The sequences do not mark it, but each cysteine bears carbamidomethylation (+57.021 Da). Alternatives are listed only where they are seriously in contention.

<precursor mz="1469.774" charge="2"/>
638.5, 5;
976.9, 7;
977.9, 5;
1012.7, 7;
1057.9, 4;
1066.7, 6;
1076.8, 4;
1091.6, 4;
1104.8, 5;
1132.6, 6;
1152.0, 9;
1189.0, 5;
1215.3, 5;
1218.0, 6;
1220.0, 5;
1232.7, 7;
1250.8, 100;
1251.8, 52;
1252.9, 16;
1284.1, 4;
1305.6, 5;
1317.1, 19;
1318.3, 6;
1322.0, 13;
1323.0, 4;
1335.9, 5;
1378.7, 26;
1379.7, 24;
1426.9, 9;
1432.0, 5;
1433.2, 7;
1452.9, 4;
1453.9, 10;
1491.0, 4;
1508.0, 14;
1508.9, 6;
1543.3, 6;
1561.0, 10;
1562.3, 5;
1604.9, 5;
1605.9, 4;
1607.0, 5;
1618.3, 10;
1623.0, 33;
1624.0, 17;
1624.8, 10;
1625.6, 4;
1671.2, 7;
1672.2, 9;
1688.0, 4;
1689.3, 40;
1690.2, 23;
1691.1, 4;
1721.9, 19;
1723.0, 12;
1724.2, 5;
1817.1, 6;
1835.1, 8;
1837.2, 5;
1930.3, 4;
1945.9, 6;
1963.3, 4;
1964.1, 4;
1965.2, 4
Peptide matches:
1) VAILLQPQLQIVDEGAPSGGPSSDMFLR - 90%
Modified residues: none; Molecular formula: C130H212N34O41S; Matched intensity: 77%; Cleavages seen: 12 of 27; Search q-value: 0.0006; From protein: Porin (MXAN_5855, Q1D031); Location: 56-83; Termini: one end was not made by the enzyme
Matched peaks:
mz,ion
638.5,b6
976.9,b9
977.9,b9 isotope
1066.7,y10
1076.8,a10
1104.8,b10
1215.3,y23++
1218.0,b11
1232.7,y12-H2O
1250.8,y12
1251.8,y12 isotope
1317.1,b12
1322.0,y13
1323.0,y13 isotope
1378.7,y14
1379.7,y14 isotope
1432.0,b13
1491.0,y15-NH3
1508.0,y15
1508.9,y15 isotope
1543.3,b14-H2O
1561.0,b14
1604.9,y16-H2O
1618.3,b15
1623.0,y16
1624.0,y16 isotope
1671.2,b16-H2O
1672.2,b16-NH3
1689.3,b16
1690.2,b16 isotope
1721.9,y17
1723.0,y17 isotope
1817.1,y18-H2O
1835.1,y18
1930.3,b19
1963.3,y19
1964.1,y19 isotope

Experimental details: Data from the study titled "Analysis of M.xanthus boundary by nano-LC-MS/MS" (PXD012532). Source species: Myxococcus xanthus DK 1622. Experimental condition: strain: DK1622; material: colony cells from interaction zone; medium: CTT agar (1.5%); pairing: wild type with wild type (non-boundary); genotype: wild type. The digestion used trypsin. Instrument: LTQ Orbitrap Velos; fragmentation: CID. Fragments were measured at unit resolution, so match them within 0.5 m/z.